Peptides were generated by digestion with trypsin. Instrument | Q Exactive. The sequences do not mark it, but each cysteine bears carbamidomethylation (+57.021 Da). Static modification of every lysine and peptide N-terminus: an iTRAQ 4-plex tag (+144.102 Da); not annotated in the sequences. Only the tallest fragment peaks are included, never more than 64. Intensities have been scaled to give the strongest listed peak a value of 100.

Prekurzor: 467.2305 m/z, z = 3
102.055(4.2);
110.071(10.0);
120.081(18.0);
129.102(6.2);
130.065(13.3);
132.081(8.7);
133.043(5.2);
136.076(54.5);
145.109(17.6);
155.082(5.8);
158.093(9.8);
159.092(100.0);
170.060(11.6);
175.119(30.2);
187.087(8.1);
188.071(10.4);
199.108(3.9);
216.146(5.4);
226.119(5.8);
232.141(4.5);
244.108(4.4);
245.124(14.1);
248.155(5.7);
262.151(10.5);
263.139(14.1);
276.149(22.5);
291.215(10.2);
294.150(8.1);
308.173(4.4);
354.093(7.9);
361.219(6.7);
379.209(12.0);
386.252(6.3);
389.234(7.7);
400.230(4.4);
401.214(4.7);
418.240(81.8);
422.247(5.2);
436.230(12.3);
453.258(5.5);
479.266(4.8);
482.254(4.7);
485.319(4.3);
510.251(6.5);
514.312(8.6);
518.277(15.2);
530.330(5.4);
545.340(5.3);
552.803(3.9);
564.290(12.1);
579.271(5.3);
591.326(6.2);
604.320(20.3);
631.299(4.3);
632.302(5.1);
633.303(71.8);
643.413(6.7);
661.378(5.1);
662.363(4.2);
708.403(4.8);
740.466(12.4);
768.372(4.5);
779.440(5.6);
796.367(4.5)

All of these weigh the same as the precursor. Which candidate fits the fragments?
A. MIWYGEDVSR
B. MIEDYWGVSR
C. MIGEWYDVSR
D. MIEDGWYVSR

B; MIEDYWGVSR.

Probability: 0.99
Marked peaks:
102.055 → immonium E
136.076 → immonium Y
145.109 → intact tag
158.093 → y1-17
159.092 → immonium W
175.119 → y1
244.108 → internal-WG
245.124 → y2-17
248.155 → a1
262.151 → y2
276.149 → b1
294.150 → y5-17^2+
361.219 → y3
389.234 → b2
400.230 → y4-18
401.214 → y4-17
418.240 → y4
518.277 → b3
604.320 → y5
633.303 → b4
768.372 → a5
796.367 → b5